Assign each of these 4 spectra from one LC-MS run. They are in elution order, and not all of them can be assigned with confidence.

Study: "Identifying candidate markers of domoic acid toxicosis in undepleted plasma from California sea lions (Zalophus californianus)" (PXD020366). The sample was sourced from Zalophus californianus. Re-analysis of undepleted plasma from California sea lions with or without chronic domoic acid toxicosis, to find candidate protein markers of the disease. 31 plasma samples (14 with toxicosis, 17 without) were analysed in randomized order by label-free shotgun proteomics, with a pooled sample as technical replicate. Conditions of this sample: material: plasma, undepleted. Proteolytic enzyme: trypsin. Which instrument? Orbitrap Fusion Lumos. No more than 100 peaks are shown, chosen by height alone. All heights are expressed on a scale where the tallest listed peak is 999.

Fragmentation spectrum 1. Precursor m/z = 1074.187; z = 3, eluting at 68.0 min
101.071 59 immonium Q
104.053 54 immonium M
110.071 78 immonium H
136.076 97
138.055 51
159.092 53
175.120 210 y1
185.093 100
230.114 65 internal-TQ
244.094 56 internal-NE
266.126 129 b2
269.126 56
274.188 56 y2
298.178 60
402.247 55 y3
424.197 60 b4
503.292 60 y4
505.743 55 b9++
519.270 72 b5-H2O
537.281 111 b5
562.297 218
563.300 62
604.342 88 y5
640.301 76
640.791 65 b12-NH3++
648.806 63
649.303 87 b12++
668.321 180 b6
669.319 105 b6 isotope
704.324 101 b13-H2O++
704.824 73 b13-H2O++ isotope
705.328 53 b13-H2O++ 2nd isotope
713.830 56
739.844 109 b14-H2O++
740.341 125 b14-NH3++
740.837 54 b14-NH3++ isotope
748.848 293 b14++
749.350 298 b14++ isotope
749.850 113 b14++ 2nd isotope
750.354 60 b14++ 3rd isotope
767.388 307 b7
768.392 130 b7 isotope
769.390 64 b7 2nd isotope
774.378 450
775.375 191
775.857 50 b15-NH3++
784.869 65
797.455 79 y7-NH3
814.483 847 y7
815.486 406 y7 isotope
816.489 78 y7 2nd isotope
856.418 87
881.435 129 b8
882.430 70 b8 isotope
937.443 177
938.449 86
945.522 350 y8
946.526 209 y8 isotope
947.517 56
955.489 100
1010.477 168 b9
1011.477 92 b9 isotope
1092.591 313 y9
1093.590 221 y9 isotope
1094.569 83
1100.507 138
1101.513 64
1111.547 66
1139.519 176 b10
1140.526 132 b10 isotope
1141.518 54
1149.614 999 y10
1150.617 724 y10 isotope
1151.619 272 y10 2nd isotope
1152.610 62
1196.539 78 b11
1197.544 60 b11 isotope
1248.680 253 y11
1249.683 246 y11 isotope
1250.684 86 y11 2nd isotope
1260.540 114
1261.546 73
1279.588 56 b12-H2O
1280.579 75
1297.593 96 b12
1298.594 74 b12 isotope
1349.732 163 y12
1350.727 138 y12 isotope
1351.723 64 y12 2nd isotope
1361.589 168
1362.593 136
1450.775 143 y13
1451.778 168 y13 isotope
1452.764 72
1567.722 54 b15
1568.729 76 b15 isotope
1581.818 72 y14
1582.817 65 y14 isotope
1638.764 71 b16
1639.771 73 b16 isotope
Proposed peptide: HQGTIMVNEEGTQAAAMTTVGFMPLTTQVR with an M+1 precursor - high, 90%

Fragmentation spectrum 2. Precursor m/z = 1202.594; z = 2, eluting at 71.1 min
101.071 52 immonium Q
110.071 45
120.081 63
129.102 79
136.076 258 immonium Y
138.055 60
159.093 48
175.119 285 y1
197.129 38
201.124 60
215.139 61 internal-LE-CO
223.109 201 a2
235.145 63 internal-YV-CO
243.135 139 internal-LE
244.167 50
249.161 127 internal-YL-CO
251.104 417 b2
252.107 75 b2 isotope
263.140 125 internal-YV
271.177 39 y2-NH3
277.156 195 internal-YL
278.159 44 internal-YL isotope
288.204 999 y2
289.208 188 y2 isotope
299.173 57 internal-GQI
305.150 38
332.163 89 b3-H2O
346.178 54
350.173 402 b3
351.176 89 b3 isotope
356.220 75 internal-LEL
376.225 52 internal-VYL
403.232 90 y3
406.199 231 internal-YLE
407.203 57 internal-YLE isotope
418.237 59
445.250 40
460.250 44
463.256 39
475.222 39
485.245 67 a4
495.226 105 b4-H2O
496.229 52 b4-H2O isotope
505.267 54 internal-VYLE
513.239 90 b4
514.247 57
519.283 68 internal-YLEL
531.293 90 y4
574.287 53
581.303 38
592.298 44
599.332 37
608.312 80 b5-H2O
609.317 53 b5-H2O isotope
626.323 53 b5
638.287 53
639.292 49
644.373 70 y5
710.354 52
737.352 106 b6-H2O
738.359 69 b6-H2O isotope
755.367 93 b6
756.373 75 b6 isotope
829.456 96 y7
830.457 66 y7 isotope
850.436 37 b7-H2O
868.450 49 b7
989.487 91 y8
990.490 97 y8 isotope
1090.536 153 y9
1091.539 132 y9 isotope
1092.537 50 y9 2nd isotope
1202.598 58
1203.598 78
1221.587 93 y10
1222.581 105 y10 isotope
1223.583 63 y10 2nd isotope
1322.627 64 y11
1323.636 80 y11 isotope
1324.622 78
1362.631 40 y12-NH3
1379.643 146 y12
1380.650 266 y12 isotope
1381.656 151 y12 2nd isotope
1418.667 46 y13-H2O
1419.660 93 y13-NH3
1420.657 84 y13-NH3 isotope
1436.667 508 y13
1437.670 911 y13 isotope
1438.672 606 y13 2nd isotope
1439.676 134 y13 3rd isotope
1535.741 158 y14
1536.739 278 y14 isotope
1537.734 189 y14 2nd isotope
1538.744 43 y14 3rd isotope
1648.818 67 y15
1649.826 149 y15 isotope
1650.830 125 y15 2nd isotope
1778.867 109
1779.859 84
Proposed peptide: SYVYLELVGGTMTC(+57.02)GQIQDIR with an M+1 precursor - very high, 99%

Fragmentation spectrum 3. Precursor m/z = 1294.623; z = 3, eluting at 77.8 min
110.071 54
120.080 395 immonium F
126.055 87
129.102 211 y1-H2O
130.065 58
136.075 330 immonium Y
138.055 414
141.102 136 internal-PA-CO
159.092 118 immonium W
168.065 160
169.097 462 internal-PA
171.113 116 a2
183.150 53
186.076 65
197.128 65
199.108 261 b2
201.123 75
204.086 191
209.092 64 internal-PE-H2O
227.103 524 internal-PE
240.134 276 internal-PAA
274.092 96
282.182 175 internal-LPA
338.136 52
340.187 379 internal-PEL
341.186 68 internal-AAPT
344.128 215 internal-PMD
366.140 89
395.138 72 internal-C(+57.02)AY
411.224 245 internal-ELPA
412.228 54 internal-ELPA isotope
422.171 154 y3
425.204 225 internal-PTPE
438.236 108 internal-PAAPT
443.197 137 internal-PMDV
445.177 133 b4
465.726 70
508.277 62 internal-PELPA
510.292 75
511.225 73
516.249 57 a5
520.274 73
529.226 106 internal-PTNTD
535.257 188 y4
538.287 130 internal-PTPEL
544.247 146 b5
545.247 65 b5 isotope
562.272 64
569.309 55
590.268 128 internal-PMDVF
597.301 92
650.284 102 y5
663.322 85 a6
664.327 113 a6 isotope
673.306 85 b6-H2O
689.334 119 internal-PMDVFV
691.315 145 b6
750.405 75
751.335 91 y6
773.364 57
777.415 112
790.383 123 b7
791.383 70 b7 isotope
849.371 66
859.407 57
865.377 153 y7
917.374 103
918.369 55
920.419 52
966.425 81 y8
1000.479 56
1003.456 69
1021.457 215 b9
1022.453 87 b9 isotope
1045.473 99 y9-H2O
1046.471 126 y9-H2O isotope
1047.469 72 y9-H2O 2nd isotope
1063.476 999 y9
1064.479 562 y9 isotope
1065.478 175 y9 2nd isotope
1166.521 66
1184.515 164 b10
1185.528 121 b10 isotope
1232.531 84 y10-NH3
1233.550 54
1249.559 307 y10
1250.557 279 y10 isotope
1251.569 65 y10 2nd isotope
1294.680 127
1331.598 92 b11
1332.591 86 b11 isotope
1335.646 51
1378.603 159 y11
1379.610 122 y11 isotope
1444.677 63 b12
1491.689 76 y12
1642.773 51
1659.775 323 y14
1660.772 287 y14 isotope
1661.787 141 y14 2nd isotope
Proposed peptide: TPMDVFVC(+57.02)AYFLPAAPTPELPAIEWPTNTDLC(+57.02)DK with an M+2 precursor - very high, 99%

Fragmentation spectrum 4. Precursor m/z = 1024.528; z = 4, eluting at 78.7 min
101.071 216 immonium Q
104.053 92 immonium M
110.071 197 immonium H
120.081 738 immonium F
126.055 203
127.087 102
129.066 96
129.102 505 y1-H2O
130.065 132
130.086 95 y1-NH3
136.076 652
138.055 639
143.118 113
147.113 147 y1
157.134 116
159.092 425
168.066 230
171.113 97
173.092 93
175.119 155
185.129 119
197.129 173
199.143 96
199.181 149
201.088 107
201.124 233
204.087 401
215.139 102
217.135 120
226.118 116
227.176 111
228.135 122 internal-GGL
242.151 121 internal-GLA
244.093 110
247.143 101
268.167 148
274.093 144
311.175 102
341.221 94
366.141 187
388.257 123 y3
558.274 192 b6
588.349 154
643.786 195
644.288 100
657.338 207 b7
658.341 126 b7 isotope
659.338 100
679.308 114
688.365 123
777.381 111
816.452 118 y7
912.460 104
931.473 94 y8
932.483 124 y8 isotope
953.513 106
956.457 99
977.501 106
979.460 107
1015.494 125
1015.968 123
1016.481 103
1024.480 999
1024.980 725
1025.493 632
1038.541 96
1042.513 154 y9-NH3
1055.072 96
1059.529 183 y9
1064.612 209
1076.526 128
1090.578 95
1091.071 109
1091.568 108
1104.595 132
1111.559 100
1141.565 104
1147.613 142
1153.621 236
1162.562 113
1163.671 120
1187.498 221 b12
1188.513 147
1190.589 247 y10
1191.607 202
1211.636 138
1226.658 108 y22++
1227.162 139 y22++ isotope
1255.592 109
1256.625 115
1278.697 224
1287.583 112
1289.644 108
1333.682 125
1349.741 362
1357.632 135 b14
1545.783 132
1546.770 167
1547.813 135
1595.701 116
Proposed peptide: AMQGGLVGDDENVALTAFVVIALQHGLAIMQDDIAEQLK with an M+1 precursor - moderate, 80%; else AMQGGLVGDDENVALTAFVVIALQ(+0.98)HGLAIMQDDIAEQLK - very low, 10%
The 1 Da shift has two readings: isotope or deamidation.